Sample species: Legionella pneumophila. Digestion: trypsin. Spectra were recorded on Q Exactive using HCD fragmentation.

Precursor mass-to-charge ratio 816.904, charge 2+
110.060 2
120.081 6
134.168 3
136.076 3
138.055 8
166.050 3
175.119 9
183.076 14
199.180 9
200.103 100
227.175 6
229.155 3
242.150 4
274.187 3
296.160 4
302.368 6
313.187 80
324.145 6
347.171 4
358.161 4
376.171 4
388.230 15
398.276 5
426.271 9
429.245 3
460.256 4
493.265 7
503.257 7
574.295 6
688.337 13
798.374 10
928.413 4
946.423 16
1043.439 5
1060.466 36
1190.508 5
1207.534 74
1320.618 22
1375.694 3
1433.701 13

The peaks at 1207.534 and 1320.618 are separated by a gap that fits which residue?
The match is leucine or isoleucine (L/I): gap 113.084, residue mass 113.084.

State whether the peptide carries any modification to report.
No, none.

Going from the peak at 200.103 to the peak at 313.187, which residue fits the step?
The difference is 113.084, which corresponds to leucine or isoleucine (L/I), residue mass 113.084.

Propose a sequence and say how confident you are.
AQLIFNEENADNVR (almost certain, 99%)

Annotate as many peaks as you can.
120.081 is imm. F, 175.119 is y(1), 183.076 is b(2)-NH3, 199.180 is internal-LI-CO, 200.103 is b(2), 227.175 is internal-LI, 242.150 is internal-QL, 274.187 is y(2), 296.160 is b(3)-NH3, 313.187 is b(3), 388.230 is y(3), 398.276 is a(4), 426.271 is b(4), 503.257 is y(4), 574.295 is y(5), 688.337 is y(6), 928.413 is y(8)-H2O, 946.423 is y(8), 1043.439 is y(9)-NH3, 1060.466 is y(9), 1190.508 is y(10)-NH3, 1207.534 is y(10), 1320.618 is y(11), 1433.701 is y(12)